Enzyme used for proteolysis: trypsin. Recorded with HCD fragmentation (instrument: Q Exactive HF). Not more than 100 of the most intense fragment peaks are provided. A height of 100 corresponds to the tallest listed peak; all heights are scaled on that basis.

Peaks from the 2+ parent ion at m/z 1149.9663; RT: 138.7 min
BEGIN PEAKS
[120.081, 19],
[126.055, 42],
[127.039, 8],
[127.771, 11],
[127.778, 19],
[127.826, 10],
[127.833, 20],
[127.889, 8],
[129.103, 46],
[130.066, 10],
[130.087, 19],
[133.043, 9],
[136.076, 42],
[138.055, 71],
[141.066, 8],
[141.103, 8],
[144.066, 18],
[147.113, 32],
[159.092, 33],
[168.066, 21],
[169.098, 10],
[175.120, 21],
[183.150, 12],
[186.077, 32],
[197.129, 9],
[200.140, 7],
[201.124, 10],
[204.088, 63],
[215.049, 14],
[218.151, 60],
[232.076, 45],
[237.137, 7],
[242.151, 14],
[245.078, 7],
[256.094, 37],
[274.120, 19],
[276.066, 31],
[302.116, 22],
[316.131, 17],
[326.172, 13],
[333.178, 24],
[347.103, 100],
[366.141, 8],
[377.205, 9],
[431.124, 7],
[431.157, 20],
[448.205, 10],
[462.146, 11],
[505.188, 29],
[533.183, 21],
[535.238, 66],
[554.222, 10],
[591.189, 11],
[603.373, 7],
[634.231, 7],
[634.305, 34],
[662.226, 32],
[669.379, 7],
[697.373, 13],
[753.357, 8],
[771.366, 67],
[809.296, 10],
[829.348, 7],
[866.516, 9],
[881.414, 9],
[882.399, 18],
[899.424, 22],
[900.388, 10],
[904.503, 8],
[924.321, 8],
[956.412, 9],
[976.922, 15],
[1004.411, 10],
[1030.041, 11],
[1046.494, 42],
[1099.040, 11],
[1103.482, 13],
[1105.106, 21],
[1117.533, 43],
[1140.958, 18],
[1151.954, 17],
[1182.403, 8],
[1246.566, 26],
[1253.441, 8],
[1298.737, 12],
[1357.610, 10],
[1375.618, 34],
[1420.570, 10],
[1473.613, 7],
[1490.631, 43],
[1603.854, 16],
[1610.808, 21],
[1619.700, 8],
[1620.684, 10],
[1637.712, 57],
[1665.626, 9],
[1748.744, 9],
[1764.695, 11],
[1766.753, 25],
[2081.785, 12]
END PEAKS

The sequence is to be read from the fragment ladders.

Neutral precursor mass: 2297.918 Da, from m/z 1149.9663 at charge 2+.

y ions: C-terminus first, starting mass water plus a proton (19.018):
y1 147.113: +128.095 = K
y2 218.151: +71.038 = A
y3 333.178: +115.027 = D
y4 448.205: +115.027 = D
y5 535.238: +87.033 = S
y6 634.305: +99.067 = V
y7 771.366: +137.061 = H
y8 899.424: +128.058 = Q
y9 1046.494: +147.070 = F
y10 1117.533: +71.039 = A
y11 1246.566: +129.033 = E
y12 1375.618: +129.052 = E
y13 1490.631: +115.013 = D
y14 1637.712: +147.081 = F
y15 1766.753: +129.041 = E
Last y ion to whole peptide (MH+): 532.17 = a gap, left open

From a start of one proton (1.007), the b ions read from the N-terminal end:
b2 232.076: +231.069 = possibly A + C(+57.02)
b3 347.103: +115.027 = D
b4 533.183: +186.080 = W
b5 662.226: +129.043 = E
b6 809.296: +147.070 = F
b7 924.321: +115.025 = D
b9 1182.403: +258.082 = perhaps E + E
b10 1253.441: +71.038 = A
b(n) 1665.626: +412.185 = a gap, left open
b(n) 1764.695: +99.069 = V
b(n) 2081.785: +317.090 = a gap, left open
Going from the last b ion to the whole peptide (MH+ minus water): 199.13 = possibly A + K

Sequence with mass gaps: (231.069 Da)DWEFDEEAFQHVSDDAK.

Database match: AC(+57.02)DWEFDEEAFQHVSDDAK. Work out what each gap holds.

The gap of 231.069 is AC(+57.02), calculated 231.068.
Peptide mass: 2297.917 Da (calculated).

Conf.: 99%
Ion assignments:
- 120.081: immonium F
- 129.103: y1-H2O+
- 130.087: y1-NH3+
- 133.043: immonium C(cam)
- 147.113: y1+
- 159.092: immonium W
- 200.140: y2-H2O+
- 201.124: y2-NH3+
- 218.151: y2+
- 232.076: b2+
- 237.137: HV internal
- 245.078: DE internal
- 274.120: DW-CO internal
- 276.066: C(+57.02)D internal
- 302.116: DW internal
- 316.131: WE internal
- 333.178: y3+
- 347.103: b3+
- 431.157: DWE internal
- 448.205: y4+
- 462.146: C(+57.02)DW internal
- 505.188: a4+
- 533.183: b4+
- 535.238: y5+
- 591.189: C(+57.02)DWE internal
- 634.231: a5+
- 634.305: y6+
- 662.226: b5+
- 753.357: y7-H2O+
- 771.366: y7+
- 809.296: b6+
- 881.414: y8-H2O+
- 882.399: y8-NH3+
- 899.424: y8+
- 924.321: b7+
- 976.922: y16++
- 1046.494: y9+
- 1117.533: y10+
- 1140.958: precursor-H2O++
- 1182.403: b9+
- 1246.566: y11+
- 1253.441: b10+
- 1357.610: y12-H2O+
- 1375.618: y12+
- 1473.613: y13-NH3+
- 1490.631: y13+
- 1619.700: y14-H2O+
- 1620.684: y14-NH3+
- 1637.712: y14+
- 1665.626: b13+
- 1748.744: y15-H2O+
- 1764.695: b14+
- 1766.753: y15+
- 2081.785: b17+